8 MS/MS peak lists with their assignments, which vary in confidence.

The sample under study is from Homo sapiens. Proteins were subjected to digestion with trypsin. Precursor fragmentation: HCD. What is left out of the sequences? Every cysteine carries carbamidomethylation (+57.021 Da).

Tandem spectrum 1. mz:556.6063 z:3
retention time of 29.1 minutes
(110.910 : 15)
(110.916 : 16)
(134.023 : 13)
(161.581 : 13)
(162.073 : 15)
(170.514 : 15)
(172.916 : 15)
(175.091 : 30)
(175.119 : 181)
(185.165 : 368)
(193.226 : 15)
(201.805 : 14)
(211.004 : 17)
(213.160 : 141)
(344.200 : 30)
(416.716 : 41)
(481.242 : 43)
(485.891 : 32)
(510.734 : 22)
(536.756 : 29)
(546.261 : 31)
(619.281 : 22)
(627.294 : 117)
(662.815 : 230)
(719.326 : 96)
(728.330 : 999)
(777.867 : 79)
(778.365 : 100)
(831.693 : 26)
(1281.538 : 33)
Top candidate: LVMAYEEKEERDR [very high]
PTMs: none
Elemental formula: C70H114N20O25S
Theoretical neutral mass: 1666.7985 Da
Protein's organism: Homo sapiens
Peak labels: 175.119 = y1; 416.716 = y6++; 481.242 = y7++; 627.294 = y9++; 662.815 = y10++; 728.330 = y11++; 485.891 = y11+++; 777.867 = y12++; 213.160 = b2; 344.200 = b3; 536.756 = y8-H2O++; 719.326 = y11-H2O++; 185.165 = a2; 778.365 = y12++ isotope

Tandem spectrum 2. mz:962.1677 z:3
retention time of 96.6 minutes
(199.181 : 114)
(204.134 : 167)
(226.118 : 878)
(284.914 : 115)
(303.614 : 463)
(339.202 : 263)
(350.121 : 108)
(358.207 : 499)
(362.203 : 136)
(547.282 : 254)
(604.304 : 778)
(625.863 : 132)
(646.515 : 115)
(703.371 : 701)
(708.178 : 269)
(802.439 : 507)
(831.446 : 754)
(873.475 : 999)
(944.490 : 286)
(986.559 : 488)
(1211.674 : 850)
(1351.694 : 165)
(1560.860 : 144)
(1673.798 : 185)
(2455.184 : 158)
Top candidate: LQDAFSAIGQNADLDLPQIAVVGGQSAGK at M+1 [high]
PTMs: none
Elemental formula: C125H203N35O43
Theoretical neutral mass: 2882.4774 Da
Protein's organism: Homo sapiens
Peak labels: 204.134 = y2; 362.203 = y4; 547.282 = y6; 604.304 = y7; 703.371 = y8; 802.439 = y9; 873.475 = y10; 986.559 = y11; 1211.674 = y13; 226.118 = int PQ; 339.202 = int LPQ

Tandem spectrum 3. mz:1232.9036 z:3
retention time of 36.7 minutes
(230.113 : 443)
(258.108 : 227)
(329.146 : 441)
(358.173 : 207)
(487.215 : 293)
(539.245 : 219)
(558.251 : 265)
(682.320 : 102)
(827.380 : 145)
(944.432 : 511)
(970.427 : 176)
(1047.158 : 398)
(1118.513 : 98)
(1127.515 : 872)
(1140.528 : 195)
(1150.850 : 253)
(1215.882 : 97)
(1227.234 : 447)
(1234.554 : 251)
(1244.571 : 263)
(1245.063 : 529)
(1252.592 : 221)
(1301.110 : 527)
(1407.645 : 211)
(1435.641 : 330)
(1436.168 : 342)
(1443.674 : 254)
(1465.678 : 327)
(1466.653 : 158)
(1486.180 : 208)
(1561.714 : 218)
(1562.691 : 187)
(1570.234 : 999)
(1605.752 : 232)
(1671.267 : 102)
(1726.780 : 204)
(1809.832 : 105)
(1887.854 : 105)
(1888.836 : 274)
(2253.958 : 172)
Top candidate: TQQEAPATGPDLPHPGPDGHLDTHSGLSSNSSMTTR [high]
PTMs: none
Elemental formula: C152H238N48O58S
Theoretical neutral mass: 3695.6870 Da
Protein's organism: Homo sapiens
Peak labels: 682.320 = y6; 970.427 = y9; 1140.528 = y11; 1465.678 = y14; 1887.854 = y18; 944.432 = y18++; 1127.515 = y22++; 1244.571 = y24++; 1301.110 = y25++; 1435.641 = y28++; 1486.180 = y29++; 1570.234 = y31++; 1605.752 = y32++; 230.113 = b2; 358.173 = b3; 487.215 = b4; 558.251 = b5; 827.380 = b8; 1443.674 = b14; 1809.832 = b18; 1407.645 = b28++; 1562.691 = y15-H2O; 1118.513 = y22-H2O++; 1561.714 = y31-NH3++; 1227.234 = p-NH3+++; 258.108 = int QE; 329.146 = int QEA; 539.245 = int PATGPD; 1245.063 = y24++ isotope

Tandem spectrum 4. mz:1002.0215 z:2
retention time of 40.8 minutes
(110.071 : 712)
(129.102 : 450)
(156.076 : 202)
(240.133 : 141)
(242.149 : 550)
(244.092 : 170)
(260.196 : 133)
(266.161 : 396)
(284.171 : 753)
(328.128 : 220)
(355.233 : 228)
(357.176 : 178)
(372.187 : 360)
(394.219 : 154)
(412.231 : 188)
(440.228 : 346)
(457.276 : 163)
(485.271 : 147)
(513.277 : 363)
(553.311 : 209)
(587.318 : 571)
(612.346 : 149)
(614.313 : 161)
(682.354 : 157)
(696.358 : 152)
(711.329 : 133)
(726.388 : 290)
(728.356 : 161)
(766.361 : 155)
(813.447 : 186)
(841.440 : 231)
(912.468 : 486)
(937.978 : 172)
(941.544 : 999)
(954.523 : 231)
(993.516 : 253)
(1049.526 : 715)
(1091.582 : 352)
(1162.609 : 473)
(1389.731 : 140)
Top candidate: KQDIENILHWNVTQHK [very high]
PTMs: none
Elemental formula: C89H139N27O26
Theoretical neutral mass: 2002.0385 Da
Protein's organism: Homo sapiens
Peak labels: 284.171 = y2; 412.231 = y3; 513.277 = y4; 612.346 = y5; 726.388 = y6; 912.468 = y7; 1049.526 = y8; 1162.609 = y9; 1389.731 = y11; 937.978 = y15++; 372.187 = b3; 485.271 = b4; 614.313 = b5; 728.356 = b6; 841.440 = b7; 954.523 = b8; 1091.582 = b9; 696.358 = b11++; 129.102 = y1-H2O; 266.161 = y2-H2O; 394.219 = y3-H2O; 240.133 = b2-NH3; 711.329 = b6-NH3; 457.276 = a4; 813.447 = a7; 993.516 = p-NH3++; 244.092 = int QD; 357.176 = int QDI; 110.071 = imm(H)

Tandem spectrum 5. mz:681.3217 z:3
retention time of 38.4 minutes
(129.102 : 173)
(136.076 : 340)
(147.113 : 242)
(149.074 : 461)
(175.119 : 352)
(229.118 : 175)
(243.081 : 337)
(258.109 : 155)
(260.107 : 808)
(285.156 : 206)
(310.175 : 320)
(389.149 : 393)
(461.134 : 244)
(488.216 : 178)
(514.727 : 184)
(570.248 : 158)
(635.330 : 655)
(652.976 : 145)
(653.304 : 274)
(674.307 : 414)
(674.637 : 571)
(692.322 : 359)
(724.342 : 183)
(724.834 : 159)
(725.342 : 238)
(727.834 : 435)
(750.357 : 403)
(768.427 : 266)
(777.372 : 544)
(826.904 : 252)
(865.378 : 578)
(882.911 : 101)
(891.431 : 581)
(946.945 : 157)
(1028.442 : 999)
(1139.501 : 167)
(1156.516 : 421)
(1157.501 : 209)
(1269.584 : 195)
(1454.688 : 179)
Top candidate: MQEVVANLQYDDGSGMKR at M+1 [high]
PTMs: none
Elemental formula: C84H137N25O30S2
Theoretical neutral mass: 2039.9405 Da
Protein's organism: Homo sapiens
Peak labels: 175.119 = y1; 635.330 = y6; 750.357 = y7; 865.378 = y8; 1028.442 = y9; 514.727 = y9++; 1156.516 = y10; 1269.584 = y11; 692.322 = y12++; 1454.688 = y13; 727.834 = y13++; 777.372 = y14++; 826.904 = y15++; 891.431 = y16++; 260.107 = b2; 389.149 = b3; 488.216 = b4; 882.911 = y16-NH3++; 946.945 = y17-NH3++; 243.081 = b2-NH3; 570.248 = b5-NH3; 229.118 = int EV; 258.109 = int QE; 285.156 = int VAN; 136.076 = imm(Y)

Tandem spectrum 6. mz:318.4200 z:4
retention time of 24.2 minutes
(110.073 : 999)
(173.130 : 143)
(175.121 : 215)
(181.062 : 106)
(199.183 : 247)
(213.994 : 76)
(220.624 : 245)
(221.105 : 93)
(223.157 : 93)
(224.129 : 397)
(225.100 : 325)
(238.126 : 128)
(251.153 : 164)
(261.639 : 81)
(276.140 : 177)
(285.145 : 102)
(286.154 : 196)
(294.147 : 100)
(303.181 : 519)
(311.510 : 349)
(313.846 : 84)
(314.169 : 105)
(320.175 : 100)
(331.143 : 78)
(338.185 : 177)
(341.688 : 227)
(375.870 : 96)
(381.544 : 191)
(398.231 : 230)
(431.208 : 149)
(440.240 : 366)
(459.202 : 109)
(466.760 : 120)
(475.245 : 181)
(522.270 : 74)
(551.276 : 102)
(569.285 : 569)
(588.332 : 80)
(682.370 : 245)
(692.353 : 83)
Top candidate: [Gln->pyro-Glu]-QNLHLIEHQR [high]
PTMs: cyclisation to pyroglutamate on the N-terminus
Elemental formula: C55H87N19O16
Theoretical neutral mass: 1269.6578 Da
Protein's organism: Homo sapiens
Peak labels: 175.121 = y1; 303.181 = y2; 440.240 = y3; 220.624 = y3++; 569.285 = y4; 285.145 = y4++; 682.370 = y5; 341.688 = y5++; 398.231 = y6++; 466.760 = y7++; 311.510 = y7+++; 286.154 = y2-NH3; 551.276 = y4-H2O; 276.140 = y4-H2O++; 459.202 = b4-NH3; 314.169 = p-NH3++++; 223.157 = int LH-CO; 251.153 = int LH; 110.073 = imm(H)

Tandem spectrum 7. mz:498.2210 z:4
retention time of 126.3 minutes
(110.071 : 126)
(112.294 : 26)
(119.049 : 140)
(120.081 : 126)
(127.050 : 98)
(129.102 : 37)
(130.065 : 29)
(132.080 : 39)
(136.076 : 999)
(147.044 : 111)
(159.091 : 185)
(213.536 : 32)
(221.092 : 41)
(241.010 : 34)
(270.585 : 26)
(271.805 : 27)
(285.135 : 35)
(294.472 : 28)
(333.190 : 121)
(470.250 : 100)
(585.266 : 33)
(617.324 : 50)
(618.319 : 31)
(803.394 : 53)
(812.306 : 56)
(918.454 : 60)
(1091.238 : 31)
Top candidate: YGDN[Deamidated]NHSQGVNWFHWK [very low]; else YGDNN[Deamidated]HSQGVNWFHWK [very low]; else YGDNNHSQGVN[Deamidated]WFHWK [very low]; else YGDNNHSQ[Deamidated]GVNWFHWK [very low]
Protein's organism: Homo sapiens
Peak labels (best match): 333.190 = y2; 470.250 = y3; 617.324 = y4; 803.394 = y5; 221.092 = b2; 129.102 = y1-H2O; 285.135 = int FH; 110.071 = imm(H); 120.081 = imm(F); 136.076 = imm(Y); 159.091 = imm(W)

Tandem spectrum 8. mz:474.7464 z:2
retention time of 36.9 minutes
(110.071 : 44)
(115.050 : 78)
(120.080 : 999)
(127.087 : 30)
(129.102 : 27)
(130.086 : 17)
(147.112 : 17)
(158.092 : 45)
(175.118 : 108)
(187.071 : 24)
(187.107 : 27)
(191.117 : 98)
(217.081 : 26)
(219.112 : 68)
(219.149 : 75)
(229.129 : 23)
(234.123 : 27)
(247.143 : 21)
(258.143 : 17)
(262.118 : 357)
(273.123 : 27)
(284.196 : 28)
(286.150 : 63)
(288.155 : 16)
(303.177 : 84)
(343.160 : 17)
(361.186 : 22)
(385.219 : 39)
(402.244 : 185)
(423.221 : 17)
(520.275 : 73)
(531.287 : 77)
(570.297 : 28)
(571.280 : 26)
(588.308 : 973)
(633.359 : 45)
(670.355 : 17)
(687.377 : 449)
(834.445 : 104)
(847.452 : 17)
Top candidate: [Carbamyl]-AFVGEVGAR [very high]
PTMs: carbamylation on the N-terminus
Elemental formula: C41H65N13O13
Theoretical neutral mass: 947.4825 Da
Protein's organism: Homo sapiens
Peak labels: 175.118 = y1; 303.177 = y3; 402.244 = y4; 531.287 = y5; 588.308 = y6; 687.377 = y7; 834.445 = y8; 115.050 = b1; 262.118 = b2; 361.186 = b3; 158.092 = y1-NH3; 229.129 = y2-NH3; 286.150 = y3-NH3; 385.219 = y4-NH3; 570.297 = y6-H2O; 571.280 = y6-NH3; 670.355 = y7-NH3; 234.123 = a2; 187.071 = int GE; 219.149 = int FV-CO; 247.143 = int FV; 343.160 = int GEVG; 120.080 = imm(F)